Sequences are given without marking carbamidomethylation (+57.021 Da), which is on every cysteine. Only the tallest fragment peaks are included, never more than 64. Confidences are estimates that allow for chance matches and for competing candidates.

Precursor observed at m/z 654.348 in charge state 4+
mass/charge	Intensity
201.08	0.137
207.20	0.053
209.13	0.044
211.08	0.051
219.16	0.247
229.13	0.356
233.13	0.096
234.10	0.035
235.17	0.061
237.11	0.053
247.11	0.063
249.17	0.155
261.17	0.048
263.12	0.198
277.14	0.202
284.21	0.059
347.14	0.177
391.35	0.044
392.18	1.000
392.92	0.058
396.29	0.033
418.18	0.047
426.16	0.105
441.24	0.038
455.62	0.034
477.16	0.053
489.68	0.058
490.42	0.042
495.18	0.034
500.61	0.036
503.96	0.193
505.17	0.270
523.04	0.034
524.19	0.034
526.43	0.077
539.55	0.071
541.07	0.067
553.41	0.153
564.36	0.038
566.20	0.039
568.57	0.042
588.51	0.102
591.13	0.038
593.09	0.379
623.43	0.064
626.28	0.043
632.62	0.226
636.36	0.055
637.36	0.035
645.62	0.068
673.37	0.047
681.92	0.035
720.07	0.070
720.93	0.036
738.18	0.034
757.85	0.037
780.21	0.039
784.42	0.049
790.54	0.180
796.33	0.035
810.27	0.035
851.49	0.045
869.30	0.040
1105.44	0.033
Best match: FVPLGKNEMVHVPDGIAHFLEHK (0.99)
Mods: none
Share of listed intensity explained: 16%
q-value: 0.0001
From protein: Uncharacterized zinc protease YmfH (ymfH, O31766)
Residues: 51-73
Observed mass: 2613.363 Da
Fragment ions: 219.16 -> a2, 229.13 -> b2-H2O or b4++, 247.11 -> b2, 284.21 -> y2, 632.62 -> y11++, 673.37 -> y5, 681.92 -> y12++

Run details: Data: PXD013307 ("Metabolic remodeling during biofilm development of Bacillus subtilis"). In terms of species, the sample is from Bacillus subtilis subsp. subtilis NCIB 3610 = ATCC 6051 = DSM 10. The peptides result from digestion with trypsin. Note that fragmentation was by HCD. Fragment masses are of low resolution, good to about 0.5 m/z.